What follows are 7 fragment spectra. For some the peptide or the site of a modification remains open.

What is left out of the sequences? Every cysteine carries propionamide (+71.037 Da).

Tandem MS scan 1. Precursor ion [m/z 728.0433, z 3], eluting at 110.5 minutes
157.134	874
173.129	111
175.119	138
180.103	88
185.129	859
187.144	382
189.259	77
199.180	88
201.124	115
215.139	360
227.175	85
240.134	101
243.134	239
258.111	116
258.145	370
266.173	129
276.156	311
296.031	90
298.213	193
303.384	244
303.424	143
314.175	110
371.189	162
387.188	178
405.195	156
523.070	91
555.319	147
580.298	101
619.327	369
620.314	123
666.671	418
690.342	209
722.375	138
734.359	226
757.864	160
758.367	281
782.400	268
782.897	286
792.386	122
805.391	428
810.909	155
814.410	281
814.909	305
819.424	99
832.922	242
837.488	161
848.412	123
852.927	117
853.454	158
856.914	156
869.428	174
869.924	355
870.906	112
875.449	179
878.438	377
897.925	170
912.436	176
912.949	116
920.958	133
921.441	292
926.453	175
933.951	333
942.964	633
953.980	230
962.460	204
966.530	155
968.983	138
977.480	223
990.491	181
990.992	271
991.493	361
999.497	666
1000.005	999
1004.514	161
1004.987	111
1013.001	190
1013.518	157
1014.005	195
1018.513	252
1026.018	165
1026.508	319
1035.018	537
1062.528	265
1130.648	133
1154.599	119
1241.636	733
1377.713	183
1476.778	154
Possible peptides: unknown
Neutral mass: 2181.108 Da

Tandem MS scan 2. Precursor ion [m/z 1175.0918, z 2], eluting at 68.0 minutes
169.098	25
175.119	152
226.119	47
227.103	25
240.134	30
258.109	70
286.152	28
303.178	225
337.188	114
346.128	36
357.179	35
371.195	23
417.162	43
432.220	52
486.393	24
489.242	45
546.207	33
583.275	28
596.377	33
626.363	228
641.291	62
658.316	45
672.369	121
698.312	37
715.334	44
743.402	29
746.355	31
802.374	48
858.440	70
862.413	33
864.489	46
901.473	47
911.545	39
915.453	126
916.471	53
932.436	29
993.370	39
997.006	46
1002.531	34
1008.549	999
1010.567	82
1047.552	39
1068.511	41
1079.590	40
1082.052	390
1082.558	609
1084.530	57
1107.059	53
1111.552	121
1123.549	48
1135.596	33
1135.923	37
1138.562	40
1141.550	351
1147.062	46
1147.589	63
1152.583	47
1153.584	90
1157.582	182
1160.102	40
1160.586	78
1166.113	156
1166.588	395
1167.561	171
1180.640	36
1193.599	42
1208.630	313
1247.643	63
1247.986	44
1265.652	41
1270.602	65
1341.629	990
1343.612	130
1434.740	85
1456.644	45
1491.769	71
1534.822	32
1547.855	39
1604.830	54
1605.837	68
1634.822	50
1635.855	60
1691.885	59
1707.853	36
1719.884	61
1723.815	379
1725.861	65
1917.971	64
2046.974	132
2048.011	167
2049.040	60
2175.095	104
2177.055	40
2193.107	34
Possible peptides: unidentified
Neutral mass: 2348.169 Da

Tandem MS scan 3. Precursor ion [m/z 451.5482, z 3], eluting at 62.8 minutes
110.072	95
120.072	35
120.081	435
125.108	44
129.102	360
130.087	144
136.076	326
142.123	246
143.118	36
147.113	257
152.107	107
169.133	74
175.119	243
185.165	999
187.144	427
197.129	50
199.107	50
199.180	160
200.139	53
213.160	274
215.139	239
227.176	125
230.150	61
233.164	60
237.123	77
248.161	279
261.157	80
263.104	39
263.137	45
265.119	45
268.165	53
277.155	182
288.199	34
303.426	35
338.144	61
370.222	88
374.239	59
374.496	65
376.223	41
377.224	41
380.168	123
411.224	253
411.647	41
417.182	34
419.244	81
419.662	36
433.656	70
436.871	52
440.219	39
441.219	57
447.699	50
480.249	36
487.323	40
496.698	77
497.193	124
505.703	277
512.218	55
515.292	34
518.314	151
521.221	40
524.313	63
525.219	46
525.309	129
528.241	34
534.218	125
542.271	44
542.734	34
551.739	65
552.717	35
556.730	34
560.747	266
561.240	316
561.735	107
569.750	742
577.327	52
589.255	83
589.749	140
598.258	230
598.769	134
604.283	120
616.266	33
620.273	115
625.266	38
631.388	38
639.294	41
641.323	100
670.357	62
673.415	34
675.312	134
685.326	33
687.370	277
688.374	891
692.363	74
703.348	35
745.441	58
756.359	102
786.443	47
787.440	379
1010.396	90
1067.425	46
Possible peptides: {"LTPEEEEILNK, carrying a calcium ion in place of two protons (+37.947 Da) at an undetermined site": "highly likely"}
Neutral mass: 1351.623 Da
Assigned peaks: 129.102 (y1-H2O), 130.087 (y1-NH3), 147.113 (y1), 187.144 (a2), 197.129 (b2-H2O), 215.139 (b2), 261.157 (y2), 374.239 (y3), 380.168 (y9^3), 487.323 (y4), 512.218 (y8-H2O^2), 521.221 (y8^2), 560.747 (y9-H2O^2), 561.240 (y9-NH3^2), 569.750 (y9^2), 620.273 (y10^2)

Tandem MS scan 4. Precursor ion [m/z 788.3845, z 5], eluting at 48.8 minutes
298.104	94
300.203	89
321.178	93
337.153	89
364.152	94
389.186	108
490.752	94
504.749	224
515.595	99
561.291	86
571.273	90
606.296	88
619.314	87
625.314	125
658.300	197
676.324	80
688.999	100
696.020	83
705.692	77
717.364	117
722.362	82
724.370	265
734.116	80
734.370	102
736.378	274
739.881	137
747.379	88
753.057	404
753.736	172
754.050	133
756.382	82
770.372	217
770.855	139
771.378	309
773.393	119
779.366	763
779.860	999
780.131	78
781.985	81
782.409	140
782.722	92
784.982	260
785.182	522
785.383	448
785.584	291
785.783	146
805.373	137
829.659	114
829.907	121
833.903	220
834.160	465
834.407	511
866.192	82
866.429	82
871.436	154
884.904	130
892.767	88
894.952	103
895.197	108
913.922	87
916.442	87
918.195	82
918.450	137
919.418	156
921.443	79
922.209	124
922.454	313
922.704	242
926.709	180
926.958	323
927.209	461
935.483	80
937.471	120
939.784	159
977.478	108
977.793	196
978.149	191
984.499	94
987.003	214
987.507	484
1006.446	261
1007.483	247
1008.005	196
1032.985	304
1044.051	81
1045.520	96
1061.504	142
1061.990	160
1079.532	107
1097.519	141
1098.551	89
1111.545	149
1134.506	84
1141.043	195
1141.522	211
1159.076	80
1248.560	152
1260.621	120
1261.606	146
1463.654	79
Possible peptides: no reliable match
Neutral mass: 3936.886 Da

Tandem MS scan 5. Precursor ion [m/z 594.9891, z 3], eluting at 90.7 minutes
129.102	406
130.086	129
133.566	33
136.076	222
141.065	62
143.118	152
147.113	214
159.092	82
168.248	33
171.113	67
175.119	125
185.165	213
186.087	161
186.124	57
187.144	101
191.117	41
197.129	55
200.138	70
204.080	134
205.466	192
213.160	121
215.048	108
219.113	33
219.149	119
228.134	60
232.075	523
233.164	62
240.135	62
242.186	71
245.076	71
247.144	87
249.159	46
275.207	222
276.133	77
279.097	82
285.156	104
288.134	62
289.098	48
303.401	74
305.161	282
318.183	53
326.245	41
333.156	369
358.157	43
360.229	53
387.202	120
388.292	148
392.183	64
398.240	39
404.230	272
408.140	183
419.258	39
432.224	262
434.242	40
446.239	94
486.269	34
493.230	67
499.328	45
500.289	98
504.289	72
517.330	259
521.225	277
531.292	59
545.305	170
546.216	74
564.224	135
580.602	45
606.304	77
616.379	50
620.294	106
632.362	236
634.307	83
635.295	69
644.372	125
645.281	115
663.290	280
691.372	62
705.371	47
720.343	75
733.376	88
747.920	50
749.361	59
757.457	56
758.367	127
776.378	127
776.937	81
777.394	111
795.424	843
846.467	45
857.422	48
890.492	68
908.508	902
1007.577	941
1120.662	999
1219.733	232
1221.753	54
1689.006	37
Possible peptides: {"[Carbamyl]-GMGGAFVLVLYDEIKK": "less likely", "[Carbamyl]-GMGGAFVLVLYDELKK": "less likely"}
Mass alone cannot separate the I and L versions.
Neutral mass: 1781.945 Da
Assigned peaks (top candidate): 129.102 (y1-H2O), 130.086 (y1-NH3), 136.076 (Imm-Y), 147.113 (y1), 185.165 (internal VL-CO), 186.087 (internal GGA), 191.117 (internal AF-CO), 204.080 (a2), 213.160 (internal VL), 219.113 (internal AF), 219.149 (internal FV-CO), 232.075 (b2), 242.186 (internal IK), 245.076 (internal DE), 247.144 (internal FV), 275.207 (y2), 276.133 (internal GAF), 279.097 (internal YD), 289.098 (b3), 318.183 (internal AFV), 326.245 (internal LVL), 333.156 (internal GGAF), 360.229 (internal FVL), 388.292 (y3), 392.183 (internal LYD), 408.140 (internal YDE), 446.239 (y7-NH3^2), 499.328 (y4-H2O), 504.289 (y8^2), 517.330 (y4), 521.225 (internal LYDE), 546.216 (b6-H2O), 564.224 (b6), 632.362 (y5), 635.295 (a7), 645.281 (b7-H2O), 663.290 (b7), 758.367 (b8-H2O), 776.378 (b8), 795.424 (y6), 890.492 (y7-H2O), 908.508 (y7), 1007.577 (y8), 1120.662 (y9), 1219.733 (y10)

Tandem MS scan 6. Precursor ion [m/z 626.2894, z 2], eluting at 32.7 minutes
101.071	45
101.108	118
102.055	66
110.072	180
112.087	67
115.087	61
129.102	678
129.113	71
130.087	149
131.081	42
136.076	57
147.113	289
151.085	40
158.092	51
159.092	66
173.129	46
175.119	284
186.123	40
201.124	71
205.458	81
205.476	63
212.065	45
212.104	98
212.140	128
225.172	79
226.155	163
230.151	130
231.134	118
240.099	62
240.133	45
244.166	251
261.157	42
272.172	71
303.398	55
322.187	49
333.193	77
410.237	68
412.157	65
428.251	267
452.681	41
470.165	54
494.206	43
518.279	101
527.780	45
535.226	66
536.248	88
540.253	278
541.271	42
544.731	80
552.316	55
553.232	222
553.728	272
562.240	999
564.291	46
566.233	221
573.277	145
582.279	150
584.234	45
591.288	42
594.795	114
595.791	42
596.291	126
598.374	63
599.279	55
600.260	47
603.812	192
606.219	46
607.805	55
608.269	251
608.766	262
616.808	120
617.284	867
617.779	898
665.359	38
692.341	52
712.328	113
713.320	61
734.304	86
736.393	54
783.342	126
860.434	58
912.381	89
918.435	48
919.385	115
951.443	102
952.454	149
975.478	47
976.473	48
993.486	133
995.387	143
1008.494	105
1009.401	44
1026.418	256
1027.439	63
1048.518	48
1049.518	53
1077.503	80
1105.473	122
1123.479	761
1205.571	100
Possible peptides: {"KPNEGADGQWK + a sodium ion in place of a proton (+21.982 Da) (site open)": "highly likely"}
Neutral mass: 1250.564 Da
Assigned peaks: 101.071 (Imm-Q), 101.108 (a1), 102.055 (Imm-E), 129.102 (y1-H2O), 130.087 (y1-NH3), 147.113 (y1), 159.092 (Imm-W), 212.104 (internal PN), 226.155 (b2), 322.187 (b3-H2O), 333.193 (y2), 518.279 (y4), 544.731 (b10-NH3^2), 553.232 (b10^2), 553.728 (y10-NH3^2), 562.240 (y10^2), 617.284 (parent-H2O^2), 617.779 (parent-NH3^2), 734.304 (b7), 783.342 (y7), 912.381 (y8), 919.385 (b9), 1009.401 (y9-NH3), 1026.418 (y9), 1105.473 (b10), 1123.479 (y10)

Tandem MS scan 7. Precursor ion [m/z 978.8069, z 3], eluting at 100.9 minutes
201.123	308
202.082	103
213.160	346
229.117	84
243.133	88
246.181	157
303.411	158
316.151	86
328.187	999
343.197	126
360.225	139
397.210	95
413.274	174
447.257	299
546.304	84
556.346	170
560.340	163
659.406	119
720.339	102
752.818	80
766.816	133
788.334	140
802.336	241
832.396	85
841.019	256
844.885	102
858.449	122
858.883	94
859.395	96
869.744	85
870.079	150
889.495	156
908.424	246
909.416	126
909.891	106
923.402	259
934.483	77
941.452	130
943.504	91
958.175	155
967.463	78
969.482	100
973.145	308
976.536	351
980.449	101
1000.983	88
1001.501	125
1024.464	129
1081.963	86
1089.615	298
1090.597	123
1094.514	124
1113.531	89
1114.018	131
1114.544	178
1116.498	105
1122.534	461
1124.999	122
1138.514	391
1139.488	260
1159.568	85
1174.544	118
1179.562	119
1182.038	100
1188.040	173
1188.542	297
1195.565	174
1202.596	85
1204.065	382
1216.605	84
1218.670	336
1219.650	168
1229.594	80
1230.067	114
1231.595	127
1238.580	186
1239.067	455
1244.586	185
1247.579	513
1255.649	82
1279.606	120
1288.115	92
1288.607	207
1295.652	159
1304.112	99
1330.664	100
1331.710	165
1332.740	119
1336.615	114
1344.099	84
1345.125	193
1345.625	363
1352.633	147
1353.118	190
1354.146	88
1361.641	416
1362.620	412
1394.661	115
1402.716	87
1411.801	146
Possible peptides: {"LVDISYGGENGFNQAIELSTEVLSNVK with a calcium ion in place of two protons (+37.947 Da); the site is not settled": "highly likely"}
Neutral mass: 2933.399 Da
Assigned peaks: 213.160 (b2), 246.181 (y2), 316.151 (internal DIS), 328.187 (b3), 343.197 (y3-NH3), 360.225 (y3), 447.257 (y4), 560.340 (y5), 659.406 (y6), 869.744 (y24^3), 870.079 (y24^3 isotope), 889.495 (y8), 973.145 (parent-NH3^3), 976.536 (y9), 1089.615 (y10), 1113.531 (y21-H2O^2), 1114.018 (y21-NH3^2), 1122.534 (y21^2), 1195.565 (y22-NH3^2), 1204.065 (y22^2), 1218.670 (y11), 1238.580 (y23-H2O^2), 1239.067 (y23-NH3^2), 1247.579 (y23^2), 1304.112 (y24^2), 1352.633 (y25-H2O^2), 1353.118 (y25-NH3^2), 1361.641 (y25^2)

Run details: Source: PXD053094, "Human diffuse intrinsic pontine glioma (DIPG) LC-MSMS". Organism of origin: Homo sapiens. Experimental condition: material: anti-Flag immunoprecipitate from whole-cell lysate; extract: Flag affinity pull-down, SDS-PAGE gel bands. The peptides come from proteins digested with trypsin. Tandem mass spectra were obtained on Q Exactive HF by means of HCD fragmentation.